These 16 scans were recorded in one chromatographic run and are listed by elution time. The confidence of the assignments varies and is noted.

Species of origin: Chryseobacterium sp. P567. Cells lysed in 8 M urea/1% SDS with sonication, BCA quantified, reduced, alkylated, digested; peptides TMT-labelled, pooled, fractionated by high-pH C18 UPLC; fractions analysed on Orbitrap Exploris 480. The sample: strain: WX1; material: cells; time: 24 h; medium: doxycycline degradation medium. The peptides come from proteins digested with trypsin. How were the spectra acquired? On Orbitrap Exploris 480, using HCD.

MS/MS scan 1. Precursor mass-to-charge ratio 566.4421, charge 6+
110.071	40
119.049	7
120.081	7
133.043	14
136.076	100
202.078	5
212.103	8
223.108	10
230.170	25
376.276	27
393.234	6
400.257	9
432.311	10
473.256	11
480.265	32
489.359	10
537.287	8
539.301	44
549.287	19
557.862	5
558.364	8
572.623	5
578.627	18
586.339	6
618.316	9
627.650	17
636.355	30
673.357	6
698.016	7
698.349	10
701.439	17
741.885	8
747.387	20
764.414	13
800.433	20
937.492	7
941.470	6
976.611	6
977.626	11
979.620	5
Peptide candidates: {"[TMT6plex]-DQLVDHHTAVHHNQPNC[Carbamidomethyl]ESYQNYK[TMT6plex] picked at isotope +1": 0.50, "[TMT6plex]-DQLVDHHTAVHHN[Deamidated]QPNC[Carbamidomethyl]ESYQNYK[TMT6plex]": 0.15, "[TMT6plex]-DQLVDHHTAVHHNQPN[Deamidated]C[Carbamidomethyl]ESYQNYK[TMT6plex]": 0.15}
A deamidated peptide is hard to tell from a heavier isotope of the unmodified one.
Annotated peaks for the first candidate:
110.07	immonium H
133.04	immonium C(cam)
136.08	immonium Y
212.10	internal-PN
230.17	intact tag
376.28	y1
473.26	b2
578.63	b13^3
586.34	b3
636.36	y3-NH3
673.36	b10^2
741.89	b11^2
764.41	y4-NH3
800.43	b5
937.49	b6

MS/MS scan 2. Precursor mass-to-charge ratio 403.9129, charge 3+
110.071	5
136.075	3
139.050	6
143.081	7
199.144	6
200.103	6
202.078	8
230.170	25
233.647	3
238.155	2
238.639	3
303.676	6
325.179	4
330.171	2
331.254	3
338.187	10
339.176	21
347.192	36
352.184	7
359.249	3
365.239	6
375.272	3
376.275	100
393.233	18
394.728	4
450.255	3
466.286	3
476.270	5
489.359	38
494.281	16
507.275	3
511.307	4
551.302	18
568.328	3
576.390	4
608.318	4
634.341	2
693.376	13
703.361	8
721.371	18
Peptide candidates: unknown

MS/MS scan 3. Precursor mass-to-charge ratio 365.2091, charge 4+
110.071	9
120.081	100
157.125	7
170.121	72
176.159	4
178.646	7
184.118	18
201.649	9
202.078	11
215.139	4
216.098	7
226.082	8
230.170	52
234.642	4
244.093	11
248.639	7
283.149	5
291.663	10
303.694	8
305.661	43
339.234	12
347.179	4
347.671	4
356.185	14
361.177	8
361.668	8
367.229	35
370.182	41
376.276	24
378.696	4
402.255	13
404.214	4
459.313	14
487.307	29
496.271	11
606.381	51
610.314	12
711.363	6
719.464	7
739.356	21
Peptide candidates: {"[TMT6plex]-HENEIFT[Dehydrated]K[TMT6plex]": 0.90}
Annotated peaks:
110.07	immonium H
120.08	immonium F
184.12	b1^2
216.10	internal-EN-CO
226.08	internal-EN-H2O
230.17	intact tag
244.09	internal-EN
248.64	b2^2
303.69	y3^2
305.66	b3^2
339.23	a1
361.18	b4-H2O^2
361.67	b4-NH3^2
367.23	b1
370.18	b4^2
376.28	y1
459.31	y2
496.27	b2
606.38	y3
610.31	b3
711.36	a4
719.46	y4
739.36	b4

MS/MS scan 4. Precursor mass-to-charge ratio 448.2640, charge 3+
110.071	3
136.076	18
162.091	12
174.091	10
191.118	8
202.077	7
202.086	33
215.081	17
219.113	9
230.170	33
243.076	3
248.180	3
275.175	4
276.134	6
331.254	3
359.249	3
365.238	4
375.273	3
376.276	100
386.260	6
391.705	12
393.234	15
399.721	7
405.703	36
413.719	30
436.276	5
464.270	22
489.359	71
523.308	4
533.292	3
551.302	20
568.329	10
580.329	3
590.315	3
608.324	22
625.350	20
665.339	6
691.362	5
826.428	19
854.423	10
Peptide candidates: not identified

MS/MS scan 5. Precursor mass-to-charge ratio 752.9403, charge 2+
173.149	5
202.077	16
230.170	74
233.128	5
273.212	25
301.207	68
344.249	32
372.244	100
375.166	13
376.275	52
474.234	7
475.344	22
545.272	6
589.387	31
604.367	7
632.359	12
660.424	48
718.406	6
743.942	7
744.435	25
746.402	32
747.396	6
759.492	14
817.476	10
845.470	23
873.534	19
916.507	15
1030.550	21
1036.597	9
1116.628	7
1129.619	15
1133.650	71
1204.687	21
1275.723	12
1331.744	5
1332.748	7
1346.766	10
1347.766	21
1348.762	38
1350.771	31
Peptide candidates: {"[TMT6plex]-AAPYNVANVK[TMT6plex]": 0.90}
Annotated peaks:
230.17	intact tag
273.21	a1
301.21	b1
344.25	a2
372.24	b2
375.17	internal-PYN
376.28	y1
474.23	internal-PYNV
475.34	y2
545.27	internal-PYNVA
589.39	y3
604.37	a4
632.36	b4
660.42	y4
718.41	a5
743.94	parent-H2O^2
744.44	parent-NH3^2
746.40	b5
759.49	y5
817.48	a6
845.47	b6
873.53	y6
916.51	b7
1030.55	b8
1036.60	y7
1116.63	y8-NH3
1129.62	b9
1133.65	y8
1204.69	y9

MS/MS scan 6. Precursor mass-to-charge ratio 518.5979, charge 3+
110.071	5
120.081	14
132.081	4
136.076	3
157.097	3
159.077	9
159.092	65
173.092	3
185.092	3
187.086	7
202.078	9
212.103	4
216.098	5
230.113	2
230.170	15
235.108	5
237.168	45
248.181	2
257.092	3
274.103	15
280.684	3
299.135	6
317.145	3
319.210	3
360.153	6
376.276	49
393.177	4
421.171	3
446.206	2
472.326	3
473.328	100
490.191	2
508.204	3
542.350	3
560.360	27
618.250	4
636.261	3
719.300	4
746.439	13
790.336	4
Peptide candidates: {"TGDFSQTAWSPK[TMT6plex]": 0.99}
Annotated peaks:
120.08	immonium F
157.10	internal-SP-CO
159.08	b2
159.09	immonium W
173.09	internal-TA
185.09	internal-SP
212.10	internal-QT-H2O
216.10	internal-SQ
230.11	internal-QT
230.17	intact tag
235.11	internal-FS
237.17	y2^2
274.10	b3
280.68	y3^2
299.14	internal-SQT-H2O
317.15	internal-SQT
376.28	y1
393.18	a4
421.17	b4
446.21	internal-TAWS
473.33	y2
490.19	b5-H2O
508.20	b5
542.35	y3-H2O
560.36	y3
618.25	b6-H2O
636.26	b6
719.30	b7-H2O
746.44	y4
790.34	b8-H2O

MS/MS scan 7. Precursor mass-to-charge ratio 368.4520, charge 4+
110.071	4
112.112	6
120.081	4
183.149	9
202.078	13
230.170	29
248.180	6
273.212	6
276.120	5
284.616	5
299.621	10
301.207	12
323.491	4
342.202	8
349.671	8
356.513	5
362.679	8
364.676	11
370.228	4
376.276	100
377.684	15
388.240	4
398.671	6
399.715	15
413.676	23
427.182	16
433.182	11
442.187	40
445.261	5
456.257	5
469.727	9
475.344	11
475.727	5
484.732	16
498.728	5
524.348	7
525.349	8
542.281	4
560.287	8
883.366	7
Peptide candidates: {"[TMT6plex]-ASGDIDGLVK[TMT6plex] with a calcium ion in place of two protons (+37.947 Da); the site is not settled": 0.90}
Annotated peaks:
230.17	intact tag
273.21	a1
301.21	b1
370.23	b2-H2O
376.28	y1
388.24	b2
399.72	y5^2
445.26	b3
456.26	y6^2
475.34	y2
542.28	y8^2
560.29	b4
883.37	b7

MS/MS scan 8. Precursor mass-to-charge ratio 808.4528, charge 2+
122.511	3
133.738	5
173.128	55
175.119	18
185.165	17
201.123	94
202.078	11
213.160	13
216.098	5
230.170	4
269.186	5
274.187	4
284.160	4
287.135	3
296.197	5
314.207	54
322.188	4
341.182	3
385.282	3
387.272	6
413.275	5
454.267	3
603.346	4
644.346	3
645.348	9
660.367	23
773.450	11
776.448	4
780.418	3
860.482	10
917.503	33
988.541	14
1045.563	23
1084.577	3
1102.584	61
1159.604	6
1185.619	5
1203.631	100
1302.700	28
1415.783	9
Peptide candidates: {"TVLVTGGAGSIGSEIVR": 0.99}
Annotated peaks:
173.13	a2
175.12	y1
185.17	internal-VL-CO
201.12	b2
213.16	internal-VL
216.10	internal-TGG
274.19	y2
287.14	internal-TGGA
296.20	b3-H2O
314.21	b3
385.28	a4
387.27	y3
413.28	b4
603.35	y5
660.37	y6
773.45	y7
860.48	y8
917.50	y9
988.54	y10
1045.56	y11
1084.58	y12-H2O
1102.58	y12
1185.62	y13-H2O
1203.63	y13
1302.70	y14
1415.78	y15

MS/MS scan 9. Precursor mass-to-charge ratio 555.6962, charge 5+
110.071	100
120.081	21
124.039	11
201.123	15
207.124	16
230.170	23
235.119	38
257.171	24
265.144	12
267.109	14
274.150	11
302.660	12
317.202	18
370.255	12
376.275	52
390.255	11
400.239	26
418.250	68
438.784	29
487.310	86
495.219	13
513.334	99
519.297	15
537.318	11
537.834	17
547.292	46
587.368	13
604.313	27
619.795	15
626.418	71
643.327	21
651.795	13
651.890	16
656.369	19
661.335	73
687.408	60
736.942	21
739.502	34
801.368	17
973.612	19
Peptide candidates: {"[TMT6plex]-STEGGM[Oxidation]DIEHVAEVTPHLIHK[TMT6plex]": 0.98}
Annotated peaks:
110.07	immonium H
201.12	internal-VT
207.12	internal-PH-CO
230.17	intact tag
235.12	internal-PH
257.17	y2^2
267.11	internal-EH
317.20	b1
370.26	y4^2
376.28	y1
390.26	a2
400.24	b2-H2O
418.25	b2
438.78	y5^2
487.31	y6^2
495.22	internal-DIEH
513.33	y2
519.30	a3
537.32	y12^3
537.83	y7^2
547.29	b3
587.37	y8^2
604.31	b4
626.42	y3
643.33	b5-H2O
651.80	b10^2
651.89	y9^2
656.37	y15^3
661.34	b5
687.41	y10^2
736.94	y11^2
739.50	y4
801.37	b13^2
973.61	y6

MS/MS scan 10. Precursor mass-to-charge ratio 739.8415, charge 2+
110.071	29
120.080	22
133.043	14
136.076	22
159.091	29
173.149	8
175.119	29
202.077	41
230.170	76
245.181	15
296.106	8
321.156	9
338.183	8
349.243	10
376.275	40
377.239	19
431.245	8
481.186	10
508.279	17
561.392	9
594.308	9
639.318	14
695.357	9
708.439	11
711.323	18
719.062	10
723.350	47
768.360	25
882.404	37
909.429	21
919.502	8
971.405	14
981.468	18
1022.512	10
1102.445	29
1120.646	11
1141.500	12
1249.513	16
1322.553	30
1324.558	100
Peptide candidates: {"[TMT6plex]-FMMENVC[Carbamidomethyl]YR": 0.99}
Annotated peaks:
120.08	immonium F
133.04	immonium C(cam)
136.08	immonium Y
175.12	y1
230.17	intact tag
321.16	y2-NH3
338.18	y2
349.24	a1
377.24	b1
481.19	y3-NH3
508.28	b2
639.32	b3
711.32	y5
768.36	b4
882.40	b5
971.41	y7
981.47	b6
1102.45	y8
1141.50	b7

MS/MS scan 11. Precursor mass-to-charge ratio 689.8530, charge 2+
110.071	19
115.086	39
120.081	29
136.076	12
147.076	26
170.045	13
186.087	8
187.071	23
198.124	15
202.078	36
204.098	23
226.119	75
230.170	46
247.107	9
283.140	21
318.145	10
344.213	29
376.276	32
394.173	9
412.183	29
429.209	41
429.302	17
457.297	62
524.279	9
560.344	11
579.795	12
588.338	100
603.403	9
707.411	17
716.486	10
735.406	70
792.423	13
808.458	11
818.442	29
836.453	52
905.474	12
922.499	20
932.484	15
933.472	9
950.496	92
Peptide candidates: {"[TMT6plex]-NLMFTNPQGQ": 0.99}
Annotated peaks:
120.08	immonium F
147.08	y1
186.09	y2-H2O
187.07	y2-NH3
198.12	internal-PQ-CO
204.10	y2
226.12	internal-PQ
230.17	intact tag
283.14	internal-PQG
344.21	b1
412.18	y4-NH3
429.21	y4
429.30	a2
457.30	b2
560.34	a3
588.34	b3
707.41	a4
735.41	b4
808.46	a5
818.44	b5-H2O
836.45	b5
922.50	a6
932.48	b6-H2O
933.47	b6-NH3
950.50	b6

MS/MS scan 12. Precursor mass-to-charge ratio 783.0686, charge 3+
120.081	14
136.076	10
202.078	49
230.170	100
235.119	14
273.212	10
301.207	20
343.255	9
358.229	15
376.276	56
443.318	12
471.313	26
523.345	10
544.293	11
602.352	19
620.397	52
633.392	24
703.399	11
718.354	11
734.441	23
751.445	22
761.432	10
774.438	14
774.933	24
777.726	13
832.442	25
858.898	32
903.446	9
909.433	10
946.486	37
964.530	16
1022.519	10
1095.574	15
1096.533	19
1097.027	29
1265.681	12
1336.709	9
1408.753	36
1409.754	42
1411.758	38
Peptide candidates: {"[TMT6plex]-STWMSSLPHSWADQQK[TMT6plex]": 0.50}
Annotated peaks:
230.17	intact tag
376.28	y1
909.43	b6
1022.52	b7

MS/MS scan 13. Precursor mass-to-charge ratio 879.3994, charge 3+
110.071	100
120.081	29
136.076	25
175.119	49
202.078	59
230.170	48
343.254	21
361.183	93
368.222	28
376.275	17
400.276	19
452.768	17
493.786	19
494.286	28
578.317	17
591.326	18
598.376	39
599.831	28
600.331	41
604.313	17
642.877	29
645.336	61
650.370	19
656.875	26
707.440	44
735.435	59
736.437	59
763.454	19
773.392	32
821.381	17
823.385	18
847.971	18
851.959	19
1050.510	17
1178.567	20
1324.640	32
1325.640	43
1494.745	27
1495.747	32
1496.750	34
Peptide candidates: {"[TMT6plex]-SSAEM[Oxidation]GFMDGYNSQLGAPPFER": 0.50, "[TMT6plex]-SSAEMGFM[Oxidation]DGYNSQLGAPPFER": 0.10}
Too few site-determining ions to place the modification firmly.
Annotated peaks for the first candidate:
120.08	immonium F
136.08	immonium Y
175.12	y1
230.17	intact tag
604.31	b4
645.34	y5
773.39	y7

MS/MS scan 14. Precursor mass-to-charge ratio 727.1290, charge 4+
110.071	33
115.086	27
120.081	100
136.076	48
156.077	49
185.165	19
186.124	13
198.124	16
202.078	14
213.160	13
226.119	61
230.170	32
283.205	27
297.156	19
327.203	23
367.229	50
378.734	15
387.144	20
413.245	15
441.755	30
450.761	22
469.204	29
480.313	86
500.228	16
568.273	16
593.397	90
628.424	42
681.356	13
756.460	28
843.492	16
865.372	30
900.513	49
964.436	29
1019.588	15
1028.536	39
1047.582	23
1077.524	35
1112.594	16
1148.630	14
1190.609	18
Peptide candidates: {"[TMT6plex]-HLIYSGFTPQAGDVILVNNHLC[Carbamidomethyl]AH": 0.99}
Annotated peaks:
110.07	immonium H
120.08	immonium F
136.08	immonium Y
156.08	y1
185.17	internal-VI-CO
198.12	internal-PQ-CO
213.16	internal-VI
226.12	internal-PQ
230.17	intact tag
297.16	internal-PQA
327.20	internal-LVN
367.23	b1
378.73	b4^2
387.14	y3
413.25	b5-H2O^2
441.76	b6-H2O^2
450.76	b6^2
469.20	internal-PQAGD
480.31	b2
500.23	y4
568.27	internal-PQAGDV
593.40	b3
756.46	b4
843.49	b5
865.37	y7
900.51	b6
964.44	y8
1019.59	a7
1047.58	b7
1077.52	y9
1148.63	b8
1190.61	y10

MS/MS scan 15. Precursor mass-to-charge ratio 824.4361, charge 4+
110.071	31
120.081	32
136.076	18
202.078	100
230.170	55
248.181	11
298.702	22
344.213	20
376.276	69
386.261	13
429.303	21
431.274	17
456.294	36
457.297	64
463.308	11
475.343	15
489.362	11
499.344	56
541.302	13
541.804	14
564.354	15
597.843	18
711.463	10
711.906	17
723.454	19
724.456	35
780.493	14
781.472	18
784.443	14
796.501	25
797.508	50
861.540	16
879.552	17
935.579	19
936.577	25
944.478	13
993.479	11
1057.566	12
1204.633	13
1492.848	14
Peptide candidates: {"[TMT6plex]-GVLPPVSILNEDQAQYHFLC[Carbamidomethyl]GYTSK[TMT6plex]": 0.90}
Annotated peaks:
110.07	immonium H
120.08	immonium F
136.08	immonium Y
230.17	intact tag
376.28	y1
386.26	b2
463.31	y2
499.34	b3
564.35	y3
784.44	y5
861.54	b7-H2O
879.55	b7
944.48	y6
1057.57	y7
1204.63	y8

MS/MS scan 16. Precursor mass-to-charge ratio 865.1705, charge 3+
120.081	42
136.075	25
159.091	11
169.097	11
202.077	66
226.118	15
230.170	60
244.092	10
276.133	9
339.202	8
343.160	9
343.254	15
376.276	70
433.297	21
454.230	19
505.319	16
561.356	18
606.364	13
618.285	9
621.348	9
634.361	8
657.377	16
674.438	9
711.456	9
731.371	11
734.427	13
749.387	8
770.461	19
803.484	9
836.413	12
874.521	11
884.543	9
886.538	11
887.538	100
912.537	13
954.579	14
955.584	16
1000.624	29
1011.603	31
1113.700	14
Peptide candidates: {"[TMT6plex]-LPNISASVPQLDAAIAELQGK[TMT6plex]": 0.90}
Annotated peaks:
230.17	intact tag
339.20	internal-PQL
343.25	b1
376.28	y1
433.30	y2
454.23	internal-PQLD
561.36	y3
674.44	y4
734.43	y12-H2O^2
803.48	y5
874.52	y6
884.54	a7
912.54	b7
1011.60	b8